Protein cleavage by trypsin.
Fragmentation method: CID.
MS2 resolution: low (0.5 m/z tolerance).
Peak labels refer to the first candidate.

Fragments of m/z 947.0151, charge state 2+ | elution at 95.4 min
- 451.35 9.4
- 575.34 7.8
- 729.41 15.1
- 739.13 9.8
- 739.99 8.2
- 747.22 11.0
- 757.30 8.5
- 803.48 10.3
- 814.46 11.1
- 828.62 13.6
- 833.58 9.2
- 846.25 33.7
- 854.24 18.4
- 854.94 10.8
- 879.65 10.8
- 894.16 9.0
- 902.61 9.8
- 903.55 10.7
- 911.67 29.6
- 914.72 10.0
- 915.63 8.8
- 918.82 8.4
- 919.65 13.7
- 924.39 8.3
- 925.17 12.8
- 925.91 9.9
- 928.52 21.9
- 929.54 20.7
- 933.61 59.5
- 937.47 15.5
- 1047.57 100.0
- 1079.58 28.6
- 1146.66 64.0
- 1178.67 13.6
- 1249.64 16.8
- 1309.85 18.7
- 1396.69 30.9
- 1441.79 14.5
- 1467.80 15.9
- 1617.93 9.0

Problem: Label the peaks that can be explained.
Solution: y8 at 933.61 | y9 at 1047.57 | y10 at 1146.66 | y11 at 1309.85 | y12 at 1396.69 | y13 at 1467.80 | y15^2+ at 854.94 | b7 at 747.22 | b15 at 1617.93 | b7-H2O at 729.41 | b8-H2O at 828.62 | b8 or y15-H2O^2+ at 846.25

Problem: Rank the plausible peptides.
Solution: IAQIASYVNPNYALVTR
Confidence: secure, 99%

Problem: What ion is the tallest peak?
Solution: It is y9 at m/z 1047.57: the last 9 residues (NPNYALVTR), charge 1+.

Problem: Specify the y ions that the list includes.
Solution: y8, y9, y10, y11, y12, y13 and y15.

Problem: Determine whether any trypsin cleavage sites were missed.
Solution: No.